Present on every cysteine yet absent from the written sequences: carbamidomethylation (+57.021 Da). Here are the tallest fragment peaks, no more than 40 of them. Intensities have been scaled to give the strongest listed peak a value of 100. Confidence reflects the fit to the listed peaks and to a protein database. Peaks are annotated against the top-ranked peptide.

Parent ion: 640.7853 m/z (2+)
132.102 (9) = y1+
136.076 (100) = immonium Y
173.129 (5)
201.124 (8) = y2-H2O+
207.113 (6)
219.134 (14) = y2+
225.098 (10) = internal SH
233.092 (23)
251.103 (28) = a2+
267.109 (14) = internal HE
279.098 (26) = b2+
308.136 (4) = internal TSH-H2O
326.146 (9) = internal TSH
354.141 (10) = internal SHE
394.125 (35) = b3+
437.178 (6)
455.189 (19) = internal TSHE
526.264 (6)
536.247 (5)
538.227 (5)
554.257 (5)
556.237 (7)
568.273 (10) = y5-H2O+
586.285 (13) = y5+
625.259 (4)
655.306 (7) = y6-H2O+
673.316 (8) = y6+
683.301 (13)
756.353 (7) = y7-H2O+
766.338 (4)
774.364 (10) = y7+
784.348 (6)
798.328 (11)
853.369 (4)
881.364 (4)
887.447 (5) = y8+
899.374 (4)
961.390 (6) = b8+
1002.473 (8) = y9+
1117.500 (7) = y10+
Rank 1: YDDLTSHETSL [high, 99%]
Mass error: -0.6 ppm
Cleavages seen: 9 of 10
From protein: NADH dehydrogenase [ubiquinone] 1 alpha subcomplex subunit 10, mitochondrial (nuo-4, Q21233)
Protein's organism: Caenorhabditis elegans
Stretches of unproven order: H7-E8

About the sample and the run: The analysed material came from Caenorhabditis elegans. Conditions of this sample: strain: syp-4::ha(ie29); gfp::cosa-1(meIs8); genotype: HA-tagged SYP-4, GFP-tagged COSA-1; material: meiotic nuclei from germline; time: young adult (48 hours after L1); medium: peptone-enriched nematode growth medium with E. coli OP50; treatment: bait: anti-HA antibody (SYP-4::HA); extract: anti-HA immunoprecipitation, in-gel digestion. The digesting enzyme was chymotrypsin.